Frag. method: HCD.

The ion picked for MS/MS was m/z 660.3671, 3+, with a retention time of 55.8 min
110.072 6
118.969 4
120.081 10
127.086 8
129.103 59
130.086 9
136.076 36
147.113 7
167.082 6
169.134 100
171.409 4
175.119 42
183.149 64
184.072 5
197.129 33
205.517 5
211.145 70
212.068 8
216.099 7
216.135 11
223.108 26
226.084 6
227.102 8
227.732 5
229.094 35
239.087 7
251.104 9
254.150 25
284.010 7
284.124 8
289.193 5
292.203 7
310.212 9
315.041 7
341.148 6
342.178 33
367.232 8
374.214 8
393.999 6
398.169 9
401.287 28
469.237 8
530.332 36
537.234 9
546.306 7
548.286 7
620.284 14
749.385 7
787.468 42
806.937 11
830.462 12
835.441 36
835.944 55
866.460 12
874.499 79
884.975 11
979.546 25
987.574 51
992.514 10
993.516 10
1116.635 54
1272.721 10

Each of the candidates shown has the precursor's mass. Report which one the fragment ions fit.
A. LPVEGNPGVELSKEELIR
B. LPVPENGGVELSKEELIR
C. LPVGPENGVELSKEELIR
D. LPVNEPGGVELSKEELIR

LPVGPENGVELSKEELIR, candidate C. Counting the matched b and y ions gives 13 for A, 13 for B, 15 for C and 13 for D.

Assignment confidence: firm, 99%
Marked peaks: {"169.134": "internal-PV-CO", "175.119": "y1", "183.149": "a2", "197.129": "internal-PV", "211.145": "b2", "216.135": "internal-SK", "227.102": "internal-PE", "254.150": "internal-PVG", "284.124": "internal-GPE", "292.203": "b3-H2O", "310.212": "b3", "341.148": "internal-PEN", "367.232": "b4", "398.169": "internal-GPEN", "401.287": "y3", "530.332": "y4", "787.468": "y6", "806.937": "y14²⁺", "835.441": "y15²⁺", "835.944": "y15²⁺ 13C", "874.499": "y7", "884.975": "y16²⁺", "987.574": "y8", "992.514": "b10", "993.516": "b10 13C", "1116.635": "y9", "1272.721": "y11"}